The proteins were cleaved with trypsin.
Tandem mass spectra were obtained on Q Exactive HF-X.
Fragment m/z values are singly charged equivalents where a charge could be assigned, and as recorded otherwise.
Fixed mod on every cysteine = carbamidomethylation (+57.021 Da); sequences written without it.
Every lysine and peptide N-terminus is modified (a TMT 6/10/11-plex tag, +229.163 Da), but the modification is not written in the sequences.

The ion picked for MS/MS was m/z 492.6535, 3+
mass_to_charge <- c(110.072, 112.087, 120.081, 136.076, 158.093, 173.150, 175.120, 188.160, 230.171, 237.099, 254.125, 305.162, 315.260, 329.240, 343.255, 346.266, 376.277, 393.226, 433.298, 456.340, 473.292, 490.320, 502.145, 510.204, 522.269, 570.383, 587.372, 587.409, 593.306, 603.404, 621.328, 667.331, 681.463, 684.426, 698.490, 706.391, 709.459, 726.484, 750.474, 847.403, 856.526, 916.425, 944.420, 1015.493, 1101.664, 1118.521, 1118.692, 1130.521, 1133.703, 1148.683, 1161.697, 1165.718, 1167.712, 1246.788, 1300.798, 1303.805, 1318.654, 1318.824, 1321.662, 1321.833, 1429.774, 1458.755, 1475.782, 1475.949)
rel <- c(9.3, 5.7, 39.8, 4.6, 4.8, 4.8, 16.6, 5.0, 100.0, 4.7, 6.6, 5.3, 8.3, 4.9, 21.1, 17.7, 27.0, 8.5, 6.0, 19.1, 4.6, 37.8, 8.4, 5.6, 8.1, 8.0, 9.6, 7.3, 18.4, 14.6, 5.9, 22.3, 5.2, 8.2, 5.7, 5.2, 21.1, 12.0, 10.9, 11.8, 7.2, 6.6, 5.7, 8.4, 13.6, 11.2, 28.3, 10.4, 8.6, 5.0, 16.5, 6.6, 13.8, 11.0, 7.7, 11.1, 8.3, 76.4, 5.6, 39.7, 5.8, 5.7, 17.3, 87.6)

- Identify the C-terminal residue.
  K, that is, lysine.

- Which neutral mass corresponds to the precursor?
  Taking the proton mass 1.00728 off the m/z and then multiplying by 3 gives 1474.939 Da.

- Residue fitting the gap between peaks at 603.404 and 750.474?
  With a residue mass of 147.068, phenylalanine (F) matches the gap of 147.070.

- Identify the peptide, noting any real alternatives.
  LLNRFLNK
Estimated confidence: very strong, 99%

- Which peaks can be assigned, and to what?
  cleaved tag: 230.171
p: 1475.949
immonium F: 120.081
y2: 490.320
y1: 376.277
b1: 343.255
b4-NH3: 709.459
b2: 456.340
y3: 603.404
b4: 726.484
y4: 750.474
y7: 1133.703
a1: 315.260
b3: 570.383
b5-NH3: 856.526
a4: 698.490
immonium R-NH3: 112.087
y2-NH3: 473.292

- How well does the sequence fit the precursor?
  Error -0.2 ppm vs. calculated m/z 492.6536.

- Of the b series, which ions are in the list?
  b1, b2, b3 and b4.

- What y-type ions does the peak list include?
  y1, y2, y3, y4 and y7.

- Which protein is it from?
  Cytoplasmic aconitate hydratase (ACO1, P21399), residues 729 to 736.